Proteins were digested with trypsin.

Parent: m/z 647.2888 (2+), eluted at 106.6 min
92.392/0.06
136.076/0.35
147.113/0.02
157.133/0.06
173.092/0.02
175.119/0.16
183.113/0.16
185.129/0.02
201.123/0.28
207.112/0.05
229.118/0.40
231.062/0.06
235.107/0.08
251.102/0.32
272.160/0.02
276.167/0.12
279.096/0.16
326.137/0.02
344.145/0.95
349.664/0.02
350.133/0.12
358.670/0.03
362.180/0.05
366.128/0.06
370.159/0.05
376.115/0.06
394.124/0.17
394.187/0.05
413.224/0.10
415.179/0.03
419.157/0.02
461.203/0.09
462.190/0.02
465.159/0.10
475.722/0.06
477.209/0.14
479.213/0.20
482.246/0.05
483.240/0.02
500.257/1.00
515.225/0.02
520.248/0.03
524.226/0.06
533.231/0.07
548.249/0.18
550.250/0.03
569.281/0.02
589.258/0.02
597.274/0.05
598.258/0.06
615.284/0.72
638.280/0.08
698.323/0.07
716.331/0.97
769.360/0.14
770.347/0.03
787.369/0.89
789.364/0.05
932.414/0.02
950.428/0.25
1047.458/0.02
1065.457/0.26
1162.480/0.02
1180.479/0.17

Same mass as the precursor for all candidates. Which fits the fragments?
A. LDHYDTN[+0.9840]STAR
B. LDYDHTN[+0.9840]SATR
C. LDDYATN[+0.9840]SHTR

Answer: C
b and y ions with a match: 5 for A, 8 for B and 16 for C.

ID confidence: high
Fragment ions: imm(Y) = 136.08, int AT = 173.09, y1 = 175.12, a2 = 201.12, int YA-28 = 207.11, b2 = 229.12, int DD = 231.06, int YA = 235.11, int DY-28 = 251.10, y2 = 276.17, int DY = 279.10, b3-18 = 326.14, b3 = 344.15, y6-18^2 = 349.66, int DYA = 350.13, y6^2 = 358.67, int DDY = 394.12, y7^2 = 394.19, y3 = 413.22, int DDYA = 465.16, y8^2 = 475.72, y4-18 = 482.25, y4 = 500.26, y9-18^2 = 524.23, y9^2 = 533.23, y5-18 = 597.27, y5-17 = 598.26, y5 = 615.28, precursor-18^2 = 638.28, y6-18 = 698.32, y6 = 716.33, y7-18 = 769.36, y7-17 = 770.35, y7 = 787.37, y8-18 = 932.41, y8 = 950.43, y9 = 1065.46, y10-18 = 1162.48, y10 = 1180.48